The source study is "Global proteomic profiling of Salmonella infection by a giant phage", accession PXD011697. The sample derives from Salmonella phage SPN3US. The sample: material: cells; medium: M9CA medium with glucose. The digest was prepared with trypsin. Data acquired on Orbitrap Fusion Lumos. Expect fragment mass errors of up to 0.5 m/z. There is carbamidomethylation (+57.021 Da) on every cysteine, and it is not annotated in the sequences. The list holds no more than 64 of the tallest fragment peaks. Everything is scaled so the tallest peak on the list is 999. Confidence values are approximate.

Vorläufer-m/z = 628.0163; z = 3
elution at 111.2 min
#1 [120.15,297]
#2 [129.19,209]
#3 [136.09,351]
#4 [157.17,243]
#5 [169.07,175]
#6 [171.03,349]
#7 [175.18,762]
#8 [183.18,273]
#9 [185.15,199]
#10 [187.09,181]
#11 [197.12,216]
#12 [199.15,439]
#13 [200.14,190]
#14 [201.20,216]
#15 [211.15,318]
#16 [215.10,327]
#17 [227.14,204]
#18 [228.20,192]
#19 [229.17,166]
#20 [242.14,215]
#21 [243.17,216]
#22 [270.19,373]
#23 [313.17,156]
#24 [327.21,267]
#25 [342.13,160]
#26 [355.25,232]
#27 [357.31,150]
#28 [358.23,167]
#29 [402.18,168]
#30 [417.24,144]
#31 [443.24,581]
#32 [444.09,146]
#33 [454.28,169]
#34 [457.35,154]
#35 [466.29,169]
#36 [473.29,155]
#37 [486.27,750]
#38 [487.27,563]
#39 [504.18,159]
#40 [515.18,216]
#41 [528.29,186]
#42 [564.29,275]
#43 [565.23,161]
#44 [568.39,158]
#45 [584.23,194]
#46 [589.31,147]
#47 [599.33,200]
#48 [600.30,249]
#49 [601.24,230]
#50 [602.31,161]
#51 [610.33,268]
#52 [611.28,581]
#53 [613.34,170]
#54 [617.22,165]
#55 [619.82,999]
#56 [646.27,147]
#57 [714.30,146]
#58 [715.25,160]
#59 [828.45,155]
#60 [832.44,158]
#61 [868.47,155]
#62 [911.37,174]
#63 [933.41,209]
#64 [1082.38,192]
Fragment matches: y4 = 486.27; b2 = 199.15; b3 = 270.19; a2 = 171.03; immonium F = 120.15; y2-17 = 243.17; a3 or y2-18 = 242.14; y1-18 = 129.19; b6-18 = 599.33; y9(2+) or b10(2+) = 528.29; b6 = 617.22; b5 = 504.18; y7 = 828.45; b16(2+) = 868.47; b7 or y6 = 714.30; b4 = 417.24
First choice: [+26.0157]-TAAFSLPLLNNLDPELK, probability 90%
Calculated monoisotopic mass: 1881.0248 Da
Bond coverage: 8 of 16
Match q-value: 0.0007
Measured neutral mass: 1881.027 Da